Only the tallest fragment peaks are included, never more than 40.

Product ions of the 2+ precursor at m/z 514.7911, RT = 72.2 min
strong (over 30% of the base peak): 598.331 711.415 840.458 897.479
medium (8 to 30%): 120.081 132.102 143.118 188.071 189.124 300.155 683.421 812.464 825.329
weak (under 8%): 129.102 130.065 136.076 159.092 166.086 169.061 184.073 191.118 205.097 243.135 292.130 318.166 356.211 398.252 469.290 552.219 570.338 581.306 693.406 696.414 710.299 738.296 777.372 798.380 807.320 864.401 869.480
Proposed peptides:
1. RLQAEIEGL, probability 98%
Elemental formula: C44H77N13O15 | Calculated monoisotopic mass: 1027.5662 Da | Intensity explained: 74% | Neutral mass: 1027.568 Da | Stretches of unproven order: R1-Q3
Fragment assignments: b7 (840.46) | b6 (711.42) | b5 (598.33) | b8 (897.48) | y2 (189.12) | a7 (812.46) | y1 (132.10) | a6 (683.42) | y3-H2O (300.16) | b4 (469.29) | b3 (398.25) | a5 (570.34) | internal EI (243.14) | b6-H2O (693.41) | y3 (318.17) | b5-NH3 (581.31) | b6++ (356.21) | a8 (869.48)

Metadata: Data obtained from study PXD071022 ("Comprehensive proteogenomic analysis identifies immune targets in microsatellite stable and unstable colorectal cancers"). Sample source (organism): Homo sapiens. HLA class I immunopeptidomics of primary colorectal tumours was combined with matched RNA-seq. The aim was to find tumour-associated and aberrantly expressed tumour-specific antigens, and to test whether microsatellite-stable tumours are antigen poor compared with microsatellite-unstable ones. Each tumour gave one immunoprecipitation, injected twice. The sample: material: primary tumor tissue (colon); clinical group: mucinous adenocarcinoma; extract: HLA class I peptides (W6/32 immunoprecipitation). The workflow contained no protease digestion step. The data come from Orbitrap Ascend.